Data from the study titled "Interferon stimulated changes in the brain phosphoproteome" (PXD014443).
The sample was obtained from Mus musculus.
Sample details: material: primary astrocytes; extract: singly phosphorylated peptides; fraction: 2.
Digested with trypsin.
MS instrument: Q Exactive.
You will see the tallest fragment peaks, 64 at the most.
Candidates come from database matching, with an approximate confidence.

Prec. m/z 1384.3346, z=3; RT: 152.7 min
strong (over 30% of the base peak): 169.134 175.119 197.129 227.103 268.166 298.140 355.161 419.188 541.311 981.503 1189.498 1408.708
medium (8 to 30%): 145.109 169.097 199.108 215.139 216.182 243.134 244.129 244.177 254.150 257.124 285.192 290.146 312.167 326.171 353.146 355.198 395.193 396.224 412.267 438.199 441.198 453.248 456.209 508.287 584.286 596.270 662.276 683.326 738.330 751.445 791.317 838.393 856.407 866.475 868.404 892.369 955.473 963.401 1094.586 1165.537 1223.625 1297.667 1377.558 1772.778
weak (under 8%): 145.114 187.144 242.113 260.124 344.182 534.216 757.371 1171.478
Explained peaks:
y1 +R: 175.119
y2 +D: 290.146
y3 +E: 419.188
y4 +D: 534.216
y5 +Q: 662.276
y6 +E: 791.317
y7 +T: 892.369
y8 +A: 963.401
y10 +PE: 1189.498
b1 +(itraq4)-V: 244.177
b3 +PA: 412.267
b4 +E: 541.311
b6 +PL: 751.445
b7 +D: 866.475
b8 +D: 981.503
b9 +L: 1094.586
b10 +E: 1223.625
b12 +GQ: 1408.708
y10-18: 1171.478
a1: 216.182
internal TGT-18: 242.113
internal AQG: 257.124
internal TGT: 260.124
internal PVA: 268.166
internal PAE: 298.140
internal PLD: 326.171
internal TLE: 344.182
internal QPE: 355.161
internal PAEP: 395.193
internal PVAQ: 396.224
internal PLDD: 441.198
internal PVAQG: 453.248
internal PEQT: 456.209
internal PLDDLE: 683.326
tag ion: 145.109
Sequence: (itraq4)-VPAEPLDDLEGQPEQTGTLEVPVAQGM(ox)PEATEQDEDR
Probability: 80%
Also possible: (itraq4)-VPAEPLDDLEGQP(ox)EQTGTLEVPVAQGMPEATEQDEDR (prob. 5%)
Positional isomers that this scan does not fully resolve.
Protein match: Nestin (Nes, Q6P5H2)
Observed mass: 4149.982 Da